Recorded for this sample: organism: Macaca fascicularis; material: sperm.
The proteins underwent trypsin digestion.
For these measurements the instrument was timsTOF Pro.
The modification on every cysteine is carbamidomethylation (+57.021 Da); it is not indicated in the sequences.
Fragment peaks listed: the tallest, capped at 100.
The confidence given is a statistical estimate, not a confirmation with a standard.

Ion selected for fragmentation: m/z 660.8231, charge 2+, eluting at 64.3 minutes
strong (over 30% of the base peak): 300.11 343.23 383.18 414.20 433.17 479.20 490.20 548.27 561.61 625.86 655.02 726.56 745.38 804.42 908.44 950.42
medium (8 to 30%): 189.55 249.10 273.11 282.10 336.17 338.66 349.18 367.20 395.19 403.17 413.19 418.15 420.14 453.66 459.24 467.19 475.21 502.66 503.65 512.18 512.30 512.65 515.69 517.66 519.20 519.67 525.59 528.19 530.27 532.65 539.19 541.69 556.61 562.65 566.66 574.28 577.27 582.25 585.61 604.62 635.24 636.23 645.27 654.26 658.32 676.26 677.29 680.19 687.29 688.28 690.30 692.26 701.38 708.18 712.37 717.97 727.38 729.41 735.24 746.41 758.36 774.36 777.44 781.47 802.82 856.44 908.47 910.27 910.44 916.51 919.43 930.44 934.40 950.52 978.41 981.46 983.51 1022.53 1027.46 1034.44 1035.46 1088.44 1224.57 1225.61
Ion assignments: {"343.23": "y3", "745.38": "y6", "908.44": "y7", "978.41": "b8", "727.38": "y6-H2O", "395.19": "b4-H2O", "687.29": "b6-H2O"}
Proposed peptides:
1) PDSLYECLPVK, 0.35
2) something unlisted, 0.65
Neutral mass: 1319.632 Da